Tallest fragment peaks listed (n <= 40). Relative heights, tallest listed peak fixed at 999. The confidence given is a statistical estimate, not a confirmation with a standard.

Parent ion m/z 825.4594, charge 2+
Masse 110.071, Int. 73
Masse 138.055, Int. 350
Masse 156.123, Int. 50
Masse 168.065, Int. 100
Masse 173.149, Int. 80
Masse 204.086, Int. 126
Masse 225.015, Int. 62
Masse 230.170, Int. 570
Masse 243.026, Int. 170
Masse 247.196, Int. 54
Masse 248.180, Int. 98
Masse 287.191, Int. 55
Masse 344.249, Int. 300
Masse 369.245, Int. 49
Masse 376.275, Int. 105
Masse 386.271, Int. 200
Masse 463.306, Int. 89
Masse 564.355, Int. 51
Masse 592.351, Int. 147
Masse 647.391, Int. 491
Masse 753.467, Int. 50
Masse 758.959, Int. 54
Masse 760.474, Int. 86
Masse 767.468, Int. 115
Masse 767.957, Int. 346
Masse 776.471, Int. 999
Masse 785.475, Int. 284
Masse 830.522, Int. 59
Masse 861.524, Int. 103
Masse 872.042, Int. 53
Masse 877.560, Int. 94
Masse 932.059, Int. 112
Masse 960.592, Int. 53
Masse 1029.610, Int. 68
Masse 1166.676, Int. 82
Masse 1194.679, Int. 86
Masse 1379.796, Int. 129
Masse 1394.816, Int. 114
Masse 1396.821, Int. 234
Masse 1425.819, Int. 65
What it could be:
* [TMT6plex]-RHS[Phospho]VTLPSSK[TMT6plex], high
Molecular formula: C63[13C]8H123N18[15N]2O22P | Intensity explained: 48% | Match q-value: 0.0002 | Source protein: mRNA decay activator protein ZFP36L1 (ZFP36L1, Q07352) | Protein's organism: Homo sapiens | Measured neutral mass: 1648.904 Da
Annotation:
  376.28 y1
  463.31 y2
  647.39 y4
  760.47 y5
  861.52 y6
  960.59 y7
  386.27 b1
  1029.61 y8-H3PO4
  1166.68 y9-H3PO4
  592.35 b3-H3PO4
  776.47 precursor-H3PO4++
  110.07 immonium H
  230.17 tag ion

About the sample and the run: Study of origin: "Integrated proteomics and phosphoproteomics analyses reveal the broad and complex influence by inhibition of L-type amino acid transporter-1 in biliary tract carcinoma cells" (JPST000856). The material is from Homo sapiens. Recorded for this sample: strain: HuCCT1; material: biliary tract cancer cells; extract: IMAC phosphopeptide enrichment. Peptides were produced with trypsin as the protease. Run on Q Exactive.